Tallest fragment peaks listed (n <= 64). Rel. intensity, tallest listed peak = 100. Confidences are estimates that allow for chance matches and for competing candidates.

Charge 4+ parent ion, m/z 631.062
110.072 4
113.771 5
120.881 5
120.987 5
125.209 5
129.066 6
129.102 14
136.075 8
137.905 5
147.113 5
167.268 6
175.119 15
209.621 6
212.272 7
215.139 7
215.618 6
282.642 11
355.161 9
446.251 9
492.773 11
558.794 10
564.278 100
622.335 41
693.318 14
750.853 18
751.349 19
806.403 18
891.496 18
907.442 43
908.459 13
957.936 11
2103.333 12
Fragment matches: 175.12 -> y1; 564.28 -> y4; 282.64 -> y4²⁺; 693.32 -> y5; 806.40 -> y6; 907.44 -> y7; 750.85 -> b12²⁺; 215.14 -> internal LT; 355.16 -> internal PQE; 136.08 -> Y immonium; 751.35 -> b12²⁺ M+1
Leading candidate: KMQQENMKPQEQLTLEPYER picked at isotope +1
Estimated probability: 90%
Modified residues: none; Elemental formula: C107H174N30O36S2; Taxon: Homo sapiens; Neutral mass: 2520.219 Da (M+1 peak)

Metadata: Sample organism: Homo sapiens. Proteolytic enzyme: trypsin. Ion dissociation was performed by HCD.